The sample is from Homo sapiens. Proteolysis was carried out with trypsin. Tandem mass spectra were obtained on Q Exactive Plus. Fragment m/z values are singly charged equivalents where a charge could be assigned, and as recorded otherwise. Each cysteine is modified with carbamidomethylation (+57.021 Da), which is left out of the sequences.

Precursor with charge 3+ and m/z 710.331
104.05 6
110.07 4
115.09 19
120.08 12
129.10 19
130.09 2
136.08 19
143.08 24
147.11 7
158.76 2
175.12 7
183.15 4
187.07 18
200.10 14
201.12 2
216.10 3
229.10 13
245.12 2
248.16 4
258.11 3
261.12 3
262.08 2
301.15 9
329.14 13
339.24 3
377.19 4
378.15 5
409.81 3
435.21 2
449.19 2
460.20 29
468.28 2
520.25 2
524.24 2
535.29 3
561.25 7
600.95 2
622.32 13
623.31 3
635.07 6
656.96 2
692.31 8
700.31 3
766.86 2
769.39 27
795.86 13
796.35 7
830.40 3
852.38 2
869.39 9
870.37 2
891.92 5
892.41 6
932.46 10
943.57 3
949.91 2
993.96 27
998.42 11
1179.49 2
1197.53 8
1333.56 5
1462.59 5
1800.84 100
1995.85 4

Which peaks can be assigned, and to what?
y1 = 147.11, y2 = 248.16, y5 = 622.32, y6 = 769.39, y7 = 932.46, y8^2 = 524.24, y11 = 1333.56, y13^2 = 795.86, y15 = 1800.84, y17^2 = 993.96, b2 = 143.08, b3 = 200.10, b4 = 329.14, b12 = 1197.53, y1-H2O = 129.10, y1-NH3 = 130.09, y15-H2O^2 = 891.92, y15-NH3^2 = 892.41, b15-NH3^2 = 796.35, a2 = 115.09, a4 = 301.15, internal GE = 187.07, internal AGE = 258.11, internal TC = 262.08, internal PIK = 339.24, internal EPIK = 468.28, F immonium = 120.08, Y immonium = 136.08

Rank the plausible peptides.
AAGEPIKEGDNDYFTCITK
Estimated confidence: 99%

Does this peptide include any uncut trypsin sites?
n = 1; after K7.

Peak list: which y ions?
y1, y2, y5, y6, y7, y8, y11, y13, y15 and y17.